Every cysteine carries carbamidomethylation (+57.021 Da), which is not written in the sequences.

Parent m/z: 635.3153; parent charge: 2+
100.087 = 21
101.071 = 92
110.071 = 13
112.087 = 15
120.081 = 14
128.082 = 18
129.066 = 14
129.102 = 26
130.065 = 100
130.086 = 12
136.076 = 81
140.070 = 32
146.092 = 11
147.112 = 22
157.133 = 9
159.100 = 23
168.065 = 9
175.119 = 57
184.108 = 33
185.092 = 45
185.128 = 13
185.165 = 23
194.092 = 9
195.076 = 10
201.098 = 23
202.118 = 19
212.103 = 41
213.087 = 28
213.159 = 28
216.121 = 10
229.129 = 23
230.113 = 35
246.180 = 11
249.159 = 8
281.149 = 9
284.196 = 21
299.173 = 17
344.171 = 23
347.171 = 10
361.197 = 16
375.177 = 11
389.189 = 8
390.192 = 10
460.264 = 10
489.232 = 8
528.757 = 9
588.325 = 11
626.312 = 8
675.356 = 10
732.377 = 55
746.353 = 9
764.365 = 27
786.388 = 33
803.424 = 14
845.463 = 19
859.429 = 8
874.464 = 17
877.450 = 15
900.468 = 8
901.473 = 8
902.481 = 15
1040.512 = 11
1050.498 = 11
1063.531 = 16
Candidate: no peptide assigned

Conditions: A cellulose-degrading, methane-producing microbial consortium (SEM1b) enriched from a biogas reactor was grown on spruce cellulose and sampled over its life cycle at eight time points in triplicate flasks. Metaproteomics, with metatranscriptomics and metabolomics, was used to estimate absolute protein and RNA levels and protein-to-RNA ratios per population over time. Experimental condition: organism: SEM1b microbial consortium (Ruminiclostridium thermocellum, Coprothermobacter proteolyticus, Methanothermobacter thermautotrophicus and others); material: cells from culture; medium: spruce cellulose medium; time: 18 h. Protease: trypsin. Note that the data were acquired on Q Exactive with HCD fragmentation.